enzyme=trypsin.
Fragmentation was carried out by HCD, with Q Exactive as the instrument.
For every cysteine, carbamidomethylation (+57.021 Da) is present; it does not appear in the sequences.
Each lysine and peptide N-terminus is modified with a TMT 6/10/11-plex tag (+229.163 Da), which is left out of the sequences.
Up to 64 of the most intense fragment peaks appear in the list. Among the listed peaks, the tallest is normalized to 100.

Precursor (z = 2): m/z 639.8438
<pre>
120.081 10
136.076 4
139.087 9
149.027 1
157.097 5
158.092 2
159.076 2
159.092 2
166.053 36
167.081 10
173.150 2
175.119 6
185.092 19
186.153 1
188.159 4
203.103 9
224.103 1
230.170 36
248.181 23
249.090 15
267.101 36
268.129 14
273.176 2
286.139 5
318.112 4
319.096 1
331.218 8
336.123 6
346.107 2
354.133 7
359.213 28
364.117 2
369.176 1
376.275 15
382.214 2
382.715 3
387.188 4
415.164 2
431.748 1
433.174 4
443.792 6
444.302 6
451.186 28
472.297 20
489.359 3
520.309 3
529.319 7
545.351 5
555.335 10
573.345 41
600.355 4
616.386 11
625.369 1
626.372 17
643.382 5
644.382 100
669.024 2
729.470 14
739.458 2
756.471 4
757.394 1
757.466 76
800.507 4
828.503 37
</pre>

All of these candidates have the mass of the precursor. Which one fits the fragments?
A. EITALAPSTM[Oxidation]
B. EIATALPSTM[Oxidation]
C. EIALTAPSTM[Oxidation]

A. Counting the matched b and y ions gives 10 for A, 8 for B and 8 for C.

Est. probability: 99%
Peak assignments:
166.05: y1 +M[Oxidation]
267.10: y2 +T
354.13: y3 +S
451.19: y4 +P
359.21: b1 +E
472.30: b2 +I
573.35: b3 +T
644.38: b4 +A
757.47: b5 +L
828.50: b6 +A
203.10: y2-CH4SO
249.09: y2-H2O
336.12: y3-H2O
387.19: y4-CH4SO
433.17: y4-H2O
555.34: b3-H2O
626.37: b4-H2O
739.46: b5-H2O
331.22: a1
444.30: a2
545.35: a3
616.39: a4
729.47: a5
800.51: a6
157.10: internal PS-CO
167.08: internal PS-H2O
185.09: internal PS
268.13: internal PST-H2O
286.14: internal PST
230.17: whole tag